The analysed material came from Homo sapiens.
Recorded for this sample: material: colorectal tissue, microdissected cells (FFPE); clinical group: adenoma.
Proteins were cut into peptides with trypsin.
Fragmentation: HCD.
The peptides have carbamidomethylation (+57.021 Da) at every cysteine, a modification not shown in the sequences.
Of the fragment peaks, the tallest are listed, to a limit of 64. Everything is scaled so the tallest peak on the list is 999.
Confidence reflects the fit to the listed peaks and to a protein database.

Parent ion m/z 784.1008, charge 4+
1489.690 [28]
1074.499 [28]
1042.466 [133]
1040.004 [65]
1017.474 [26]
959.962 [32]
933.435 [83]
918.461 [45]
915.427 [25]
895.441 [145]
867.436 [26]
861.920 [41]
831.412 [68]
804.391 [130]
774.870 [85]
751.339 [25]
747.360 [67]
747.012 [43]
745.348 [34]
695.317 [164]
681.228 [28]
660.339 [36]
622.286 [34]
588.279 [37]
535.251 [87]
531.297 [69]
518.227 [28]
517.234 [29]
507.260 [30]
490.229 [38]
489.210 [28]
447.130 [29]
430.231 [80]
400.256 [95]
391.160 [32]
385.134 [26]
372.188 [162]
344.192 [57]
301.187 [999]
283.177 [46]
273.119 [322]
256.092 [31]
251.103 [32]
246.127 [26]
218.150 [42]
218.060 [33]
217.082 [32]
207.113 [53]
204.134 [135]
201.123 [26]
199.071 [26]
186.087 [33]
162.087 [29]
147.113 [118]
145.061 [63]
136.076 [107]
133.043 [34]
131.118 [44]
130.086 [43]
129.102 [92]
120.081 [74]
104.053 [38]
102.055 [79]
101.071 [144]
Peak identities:
y3+	301.187
b3+	273.119
b4+	372.188
y18++	895.441
immonium Q	101.071
y2+	204.134
y8+	804.391
y1+	147.113
immonium Y	136.076
y4+	400.256
y1-H2O+	129.102
b5+	535.251
y15++	774.870
y9+	933.435
immonium E	102.055
immonium F	120.081
y5+	531.297
y16++	831.412
b2+	145.061
a4+	344.192
y3-H2O+	283.177
y1-NH3+	130.086
immonium M	104.053
y6+	660.339
b6+	622.286
immonium C(cam)	133.043
int GQ	186.087
int GC	218.060
int DT	217.082
y19++	959.962
int YS	251.103
b3-NH3+	256.092
a5+	507.260
int GCND	447.130
b5-NH3+	518.227
y21++	1074.499
int DT-H2O	199.071
y20++	1017.474
y9-H2O+	915.427
b7-H2O+	751.339
Candidates: {"SGQVYSFGCNDEGALGRDTSVEGSEMVPGK": "firm, 99%"}
Modifications: only the fixed ones
Monoisotopic mass: 3132.3764 Da
Mass error: -0.7 ppm
Backbone bonds with an ion: 19 of 29
Protein: Regulator of chromosome condensation (RCC1, P18754)
Residues: 85-114
Species: Homo sapiens
Measured neutral mass: 3132.374 Da